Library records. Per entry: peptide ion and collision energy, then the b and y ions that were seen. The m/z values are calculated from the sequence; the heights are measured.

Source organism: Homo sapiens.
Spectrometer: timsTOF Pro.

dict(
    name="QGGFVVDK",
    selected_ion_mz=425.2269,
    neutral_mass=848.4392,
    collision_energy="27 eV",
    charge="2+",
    peaks=[(262.140, 70, "y2"), (361.208, 49, "y3"), (390.177, 23, "b4"), (460.277, 100, "y4"), (588.314, 18, "b6"), (607.345, 16, "y5"), (664.366, 20, "y6"), (721.388, 29, "y7")]
)

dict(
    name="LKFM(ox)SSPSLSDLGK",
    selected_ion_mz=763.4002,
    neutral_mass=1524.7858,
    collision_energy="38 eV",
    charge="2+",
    peaks=[(204.134, 97, "y2"), (432.245, 60, "y4"), (519.277, 61, "y5"), (536.290, 77, "b4"), (623.322, 82, "b5"), (632.361, 27, "y6"), (719.393, 56, "y7"), (807.407, 31, "b7"), (894.439, 31, "b8"), (903.478, 100, "y9"), (1007.523, 53, "b9"), (1379.688, 25, "b13")]
)

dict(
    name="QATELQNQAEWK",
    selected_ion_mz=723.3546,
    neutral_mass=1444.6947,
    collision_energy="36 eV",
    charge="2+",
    peaks=[(333.192, 70, "y2"), (462.235, 72, "y3"), (533.272, 53, "y4"), (543.277, 68, "b5"), (661.330, 50, "y5"), (775.373, 30, "y6"), (903.432, 100, "y7"), (1016.516, 71, "y8"), (1145.559, 43, "y9"), (1246.606, 34, "y10")]
)